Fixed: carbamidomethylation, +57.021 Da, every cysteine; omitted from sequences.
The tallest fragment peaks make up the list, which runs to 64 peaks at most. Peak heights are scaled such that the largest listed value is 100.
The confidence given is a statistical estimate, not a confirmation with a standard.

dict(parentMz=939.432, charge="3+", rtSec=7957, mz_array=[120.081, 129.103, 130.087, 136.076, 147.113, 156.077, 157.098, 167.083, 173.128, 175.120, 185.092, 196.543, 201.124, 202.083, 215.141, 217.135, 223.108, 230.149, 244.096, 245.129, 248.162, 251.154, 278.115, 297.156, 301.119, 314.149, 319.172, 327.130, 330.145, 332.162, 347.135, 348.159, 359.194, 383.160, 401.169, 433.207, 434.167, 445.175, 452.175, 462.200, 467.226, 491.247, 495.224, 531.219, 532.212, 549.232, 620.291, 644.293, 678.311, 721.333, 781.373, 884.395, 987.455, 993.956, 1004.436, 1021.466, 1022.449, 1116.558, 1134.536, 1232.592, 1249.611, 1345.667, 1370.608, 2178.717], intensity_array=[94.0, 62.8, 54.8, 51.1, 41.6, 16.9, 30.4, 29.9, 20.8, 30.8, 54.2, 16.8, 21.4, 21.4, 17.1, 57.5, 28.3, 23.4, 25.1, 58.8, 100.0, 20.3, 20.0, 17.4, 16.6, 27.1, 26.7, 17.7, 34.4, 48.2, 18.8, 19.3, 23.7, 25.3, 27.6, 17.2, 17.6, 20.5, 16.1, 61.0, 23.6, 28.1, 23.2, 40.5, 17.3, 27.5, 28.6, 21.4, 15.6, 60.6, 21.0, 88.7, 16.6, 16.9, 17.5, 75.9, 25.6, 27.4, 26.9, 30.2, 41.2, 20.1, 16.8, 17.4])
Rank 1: FPSYNSIVGSGENGCILHYTENETK
Confidence: 90%
Other contenders: -
Modifications: only the fixed ones
Share of listed intensity explained: 68%
Precursor neutral mass: 2815.274 Da
Identified fragments: {"120.081": "imm F", "129.103": "y1-H2O", "130.087": "y1-NH3", "136.076": "imm Y", "147.113": "y1", "157.098": "int VG", "167.083": "int PS-H2O", "173.128": "int SI-CO", "185.092": "int PS", "201.124": "int SI", "202.083": "int NS", "217.135": "a2", "230.149": "y2-H2O", "245.129": "b2", "248.162": "y2", "278.115": "int YN", "314.149": "b3-H2O", "330.145": "int PSY-H2O", "332.162": "b3", "348.159": "int PSY", "359.194": "y3-H2O", "462.200": "int PSYN", "467.226": "a4", "491.247": "y4", "495.224": "b4", "531.219": "int HYTE", "549.232": "int PSYNS", "620.291": "y5", "721.333": "y6", "884.395": "y7", "1004.436": "y8-NH3", "1021.466": "y8", "1134.536": "y9"}

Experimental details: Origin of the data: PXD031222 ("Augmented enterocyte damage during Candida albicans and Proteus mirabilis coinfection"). Species listed for the study: Candida albicans and Proteus mirabilis HI4320. The study asks why coinfection of enterocytes with Candida albicans and Proteus mirabilis causes more host cell damage than either microbe alone. For proteomics, P. mirabilis was grown in plain cell culture medium (KBM) or in Candida-conditioned KBM (CCM) for 5 h. Bacterial pellets (proteome) and supernatants (secretome) were analysed to compare hemolysin HpmA abundance. Sample details: strain: HI4320; medium: KBM cell culture medium; treatment: none (unconditioned medium); time: 5 h. Protease used: trypsin. MS/MS acquired on Q Exactive HF.